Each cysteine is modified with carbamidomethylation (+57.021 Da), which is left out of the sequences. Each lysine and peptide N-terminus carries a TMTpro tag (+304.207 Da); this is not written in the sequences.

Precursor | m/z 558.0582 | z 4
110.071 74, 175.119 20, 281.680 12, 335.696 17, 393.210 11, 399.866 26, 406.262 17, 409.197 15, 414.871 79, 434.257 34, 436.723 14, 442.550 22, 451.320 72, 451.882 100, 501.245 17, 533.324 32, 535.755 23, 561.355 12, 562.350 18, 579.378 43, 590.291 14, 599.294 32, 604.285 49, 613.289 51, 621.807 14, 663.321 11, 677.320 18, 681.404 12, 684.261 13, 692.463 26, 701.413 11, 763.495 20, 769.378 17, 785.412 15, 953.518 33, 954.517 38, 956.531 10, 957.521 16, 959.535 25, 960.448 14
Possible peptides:
  EVHDSESHQLALQK - 0.99
Modifications: only the fixed ones | Calculated mass: 2228.2046 Da | Precursor mass error: -0.4 ppm | Explained intensity: 63% | Cleavages seen: 12 of 13 | Protein: Serine/threonine-protein kinase MRCK beta (CDC42BPB, Q9Y5S2) | Precursor neutral mass: 2228.204 Da | Residues the ladder does not order: S7-H8
Identified fragments:
110.071 74 = imm H, 175.119 20 = ?, 281.680 12 = y2-NH3 2+, 335.696 17 = b3 2+, 393.210 11 = b4 2+, 399.866 26 = ?, 406.262 17 = a1, 409.197 15 = b8 3+, 414.871 79 = ?, 434.257 34 = b1, 436.723 14 = b5 2+, 442.550 22 = ?, 451.320 72 = y1, 451.882 100 = b9 3+, 501.245 17 = b6 2+, 533.324 32 = b2, 535.755 23 = b7-H2O 2+, 561.355 12 = ?, 562.350 18 = y2-NH3, 579.378 43 = y2, 590.291 14 = ?, 599.294 32 = ?, 604.285 49 = b8-H2O 2+, 613.289 51 = b8 2+, 621.807 14 = ?, 663.321 11 = ?, 677.320 18 = b9 2+, 681.404 12 = ?, 684.261 13 = ?, 692.463 26 = y3, 701.413 11 = ?, 763.495 20 = y4, 769.378 17 = b11 2+, 785.412 15 = b4, 953.518 33 = ?, 954.517 38 = ?, 956.531 10 = ?, 957.521 16 = ?, 959.535 25 = ?, 960.448 14 = ?

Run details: Sample: Homo sapiens. Recorded for this sample: run type: fraction series; material: spinal cord tissue; extract: high-pH reversed-phase peptide fraction; fraction: 62. Protease used: trypsin. The mass spectrometer used was Orbitrap Astral, with HCD as the fragmentation method.